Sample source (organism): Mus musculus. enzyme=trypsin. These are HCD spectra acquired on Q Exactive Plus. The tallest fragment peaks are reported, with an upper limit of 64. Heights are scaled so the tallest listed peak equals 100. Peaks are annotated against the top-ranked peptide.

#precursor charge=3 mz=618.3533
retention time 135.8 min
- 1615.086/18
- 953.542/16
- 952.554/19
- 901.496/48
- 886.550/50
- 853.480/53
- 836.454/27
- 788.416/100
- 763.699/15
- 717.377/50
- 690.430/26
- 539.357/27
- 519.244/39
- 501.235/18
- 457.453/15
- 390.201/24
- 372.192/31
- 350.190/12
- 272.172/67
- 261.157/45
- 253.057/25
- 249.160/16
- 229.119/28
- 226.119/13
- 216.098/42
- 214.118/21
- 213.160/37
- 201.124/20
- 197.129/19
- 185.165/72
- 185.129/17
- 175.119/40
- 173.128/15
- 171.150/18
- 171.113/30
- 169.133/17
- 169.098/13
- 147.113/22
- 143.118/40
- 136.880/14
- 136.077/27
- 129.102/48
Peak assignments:
y1 +K 147.113
y2 +N 261.157
y3 +E 390.201
y4 +E 519.244
y6 +VV 717.377
y7 +A 788.416
y8 +I 901.496
b2 +VL 213.160
b5 +LNV 539.357
b8 +GQE 853.480
b9 +V 952.554
y1-H2O 129.102
y3-H2O 372.192
y4-H2O 501.235
y6-H2O++ 350.190
b8-NH3 836.454
a2 185.165
internal AV-CO 143.118
internal AV 171.113
internal IA 185.129
internal EV-CO 201.124
internal NV 214.118
internal EV 229.119
Matches: {"VLLNVGQEVIAVVEENK": 0.99}
Chemical formula: C82H141N21O27
Precursor mass error: +4.0 ppm
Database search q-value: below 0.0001
Precursor neutral mass: 1852.038 Da
Order not shown by the fragments: V1-L2, L3-V5, G6-E8